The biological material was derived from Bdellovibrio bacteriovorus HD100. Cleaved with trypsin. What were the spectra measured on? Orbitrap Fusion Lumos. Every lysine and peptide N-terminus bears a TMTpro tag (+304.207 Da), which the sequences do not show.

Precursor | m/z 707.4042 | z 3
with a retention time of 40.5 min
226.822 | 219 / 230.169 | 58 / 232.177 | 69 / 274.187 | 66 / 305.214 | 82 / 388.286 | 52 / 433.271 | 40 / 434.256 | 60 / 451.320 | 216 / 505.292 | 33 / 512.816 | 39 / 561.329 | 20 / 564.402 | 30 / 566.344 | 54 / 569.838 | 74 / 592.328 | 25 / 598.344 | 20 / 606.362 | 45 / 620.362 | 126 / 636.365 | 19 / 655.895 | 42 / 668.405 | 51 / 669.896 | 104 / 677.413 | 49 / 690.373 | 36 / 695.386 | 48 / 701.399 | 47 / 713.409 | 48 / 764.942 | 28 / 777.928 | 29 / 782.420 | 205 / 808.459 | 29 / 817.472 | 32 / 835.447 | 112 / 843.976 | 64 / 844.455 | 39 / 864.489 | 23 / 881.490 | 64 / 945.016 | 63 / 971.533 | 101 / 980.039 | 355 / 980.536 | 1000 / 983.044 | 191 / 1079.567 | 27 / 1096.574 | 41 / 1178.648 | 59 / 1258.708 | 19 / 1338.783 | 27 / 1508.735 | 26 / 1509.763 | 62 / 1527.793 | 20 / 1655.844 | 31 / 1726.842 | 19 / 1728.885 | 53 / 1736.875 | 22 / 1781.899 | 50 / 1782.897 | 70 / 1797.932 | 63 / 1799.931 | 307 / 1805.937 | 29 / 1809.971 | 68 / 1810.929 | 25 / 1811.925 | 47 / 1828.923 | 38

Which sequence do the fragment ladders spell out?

Precursor record: m/z 707.4042 | charge 3+ | neutral mass 2119.191 Da.

Reading from the C-terminal end, the y series starts at water plus a proton (19.018):
y1 451.320: +432.302 = K(+304.21)
y2 566.344: +115.024 = D
y3 695.386: +129.042 = E
y4 782.420: +87.034 = S
y5 881.490: +99.070 = V
y7 1096.574: +215.084 = a gap that may be N + T, or Q + S (this step gives no order)
End of the y ladder to MH+: 1023.62 = an unassigned stretch

b ions in order from the N-terminus, measured from a proton (1.007):
b1 434.256: +433.249 = E with the terminal +304.21
b2 505.292: +71.036 = A
b3 592.328: +87.036 = S
b 1338.783: +746.455 = an unassigned stretch

Across the two ladders, b 592.328 to the complement of y 1096.574: 432.30 = K(+304.21)

That gives EASK<215.084>VSEDK; these steps do not settle the rest.

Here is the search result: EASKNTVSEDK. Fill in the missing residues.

215.084 = NT (calculated 215.091)
The whole peptide comes to 2119.194 Da, against 2119.191 measured.

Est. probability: 0.99
Assigned peaks: 451.320 is y1, 782.420 is y4, 620.362 is b6++, 835.447 is b10++, 669.896 is b7++, 305.214 is cleaved tag, 569.838 is b5++, 843.976 is y10++, 881.490 is y5, 434.256 is b1, 566.344 is y2, 695.386 is y3, 713.409 is b8++, 701.399 is p-H2O+++, 1096.574 is y7, 512.816 is b4++, 505.292 is b2, 777.928 is b9++, 808.459 is y9++, 764.942 is y8++, 1338.783 is b7, 592.328 is b3, 561.329 is b5-NH3++